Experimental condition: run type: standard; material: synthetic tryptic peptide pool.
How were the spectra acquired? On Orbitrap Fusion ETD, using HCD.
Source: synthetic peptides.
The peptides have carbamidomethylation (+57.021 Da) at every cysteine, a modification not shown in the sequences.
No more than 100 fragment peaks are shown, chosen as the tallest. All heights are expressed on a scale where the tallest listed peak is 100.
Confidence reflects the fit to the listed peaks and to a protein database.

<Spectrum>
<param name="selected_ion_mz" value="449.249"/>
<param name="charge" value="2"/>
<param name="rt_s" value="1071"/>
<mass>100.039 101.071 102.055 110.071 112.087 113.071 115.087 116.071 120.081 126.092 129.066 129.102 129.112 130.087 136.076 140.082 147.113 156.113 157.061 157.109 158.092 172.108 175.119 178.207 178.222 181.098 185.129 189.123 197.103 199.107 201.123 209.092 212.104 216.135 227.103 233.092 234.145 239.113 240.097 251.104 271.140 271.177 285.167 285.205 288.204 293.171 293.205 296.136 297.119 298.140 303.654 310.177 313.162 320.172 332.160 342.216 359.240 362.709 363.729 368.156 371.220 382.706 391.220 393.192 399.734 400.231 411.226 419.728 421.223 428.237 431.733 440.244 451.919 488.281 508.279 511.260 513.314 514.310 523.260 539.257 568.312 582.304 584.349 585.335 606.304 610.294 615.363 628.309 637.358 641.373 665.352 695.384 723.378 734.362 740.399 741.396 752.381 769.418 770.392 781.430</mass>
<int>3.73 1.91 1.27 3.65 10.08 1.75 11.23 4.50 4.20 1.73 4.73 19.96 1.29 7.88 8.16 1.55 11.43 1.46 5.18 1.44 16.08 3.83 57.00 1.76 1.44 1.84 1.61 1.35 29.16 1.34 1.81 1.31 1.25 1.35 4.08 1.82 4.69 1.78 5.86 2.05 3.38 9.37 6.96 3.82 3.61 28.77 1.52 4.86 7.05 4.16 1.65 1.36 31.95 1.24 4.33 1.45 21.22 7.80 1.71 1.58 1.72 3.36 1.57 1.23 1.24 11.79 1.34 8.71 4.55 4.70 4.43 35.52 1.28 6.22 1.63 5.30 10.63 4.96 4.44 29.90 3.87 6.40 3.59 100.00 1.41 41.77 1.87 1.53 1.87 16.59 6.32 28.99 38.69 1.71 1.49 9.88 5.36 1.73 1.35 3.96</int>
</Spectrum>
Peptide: (ac)-GGRPEALR [probable]
Matched intensity: 65%
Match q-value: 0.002
Measured neutral mass: 896.483 Da
Fragment assignments: 100.039 -> b1, 102.055 -> E immonium, 112.087 -> R-NH3 immonium, 129.066 -> a2, 129.112 -> R immonium, 157.061 -> b2, 157.109 -> y1-H2O, 158.092 -> y1-NH3, 175.119 -> y1, 185.129 -> int. AL, 199.107 -> int. PE-CO, 209.092 -> int. PE-H2O, 227.103 -> int. PE, 271.177 -> y2-NH3, 285.167 -> a3, 288.204 -> y2, 293.171 -> y5²⁺, 296.136 -> b3-NH3, 298.140 -> int. PEA, 313.162 -> b3, 342.216 -> y3-NH3, 359.240 -> y3, 362.709 -> y6-NH3²⁺, 371.220 -> y6²⁺, 391.220 -> y7-NH3²⁺, 393.192 -> b4-NH3, 399.734 -> y7²⁺, 411.226 -> int. PEAL, 440.244 -> prec-H2O²⁺, 488.281 -> y4, 511.260 -> a5, 539.257 -> b5, 568.312 -> y5-NH3, 585.335 -> y5, 610.294 -> b6, 695.384 -> a7, 723.378 -> b7, 781.430 -> y7-NH3